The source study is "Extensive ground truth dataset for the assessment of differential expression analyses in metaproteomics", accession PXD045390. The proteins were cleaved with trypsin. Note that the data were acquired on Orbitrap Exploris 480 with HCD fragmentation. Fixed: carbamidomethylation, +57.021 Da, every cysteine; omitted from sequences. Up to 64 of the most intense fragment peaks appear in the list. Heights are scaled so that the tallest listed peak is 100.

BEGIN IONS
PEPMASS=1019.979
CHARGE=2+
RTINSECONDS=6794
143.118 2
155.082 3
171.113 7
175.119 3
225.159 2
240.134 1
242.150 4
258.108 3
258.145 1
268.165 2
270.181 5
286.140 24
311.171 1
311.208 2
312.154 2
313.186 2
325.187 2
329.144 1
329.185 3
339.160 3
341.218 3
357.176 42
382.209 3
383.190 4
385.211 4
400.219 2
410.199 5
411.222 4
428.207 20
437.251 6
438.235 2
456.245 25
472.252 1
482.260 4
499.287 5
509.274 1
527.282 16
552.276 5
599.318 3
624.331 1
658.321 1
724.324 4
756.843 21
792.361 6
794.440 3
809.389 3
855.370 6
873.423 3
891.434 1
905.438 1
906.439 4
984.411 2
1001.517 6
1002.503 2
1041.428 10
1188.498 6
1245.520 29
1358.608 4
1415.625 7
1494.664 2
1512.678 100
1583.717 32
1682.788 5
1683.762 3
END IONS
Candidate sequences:
1. ADVAVAPGIGFGEMGDDYVR | very strong
Mods: none | Monoisotopic mass: 2037.9466 Da | Share of listed intensity explained: 82% | Cleavages seen: 15 of 19 | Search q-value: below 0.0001 | Measured neutral mass: 2037.943 Da | Order taken from the database: A1-V3, G15-D16, Y18-V19
Interpreted peaks: 143.12: internal VA-CO, 155.08: internal PG, 171.11: internal VA, 175.12: y1, 242.15: internal AVA, 258.15: a3, 268.17: internal VAP, 270.18: internal VAV, 286.14: b3, 325.19: internal VAPG, 341.22: internal VAVA, 357.18: b4, 385.21: internal DVAV, 437.25: y3, 438.24: b5-H2O, 456.25: b5, 472.25: internal PGIGF, 499.29: a6, 509.27: b6-H2O, 527.28: b6, 552.28: y4, 624.33: b7, 724.32: y6, 756.84: y14++, 792.36: y15++, 794.44: b9, 855.37: y7, 984.41: y8, 1041.43: y9, 1188.50: y10, 1245.52: y11, 1358.61: y12, 1415.63: y13, 1494.66: y14-H2O, 1512.68: y14, 1583.72: y15, 1682.79: y16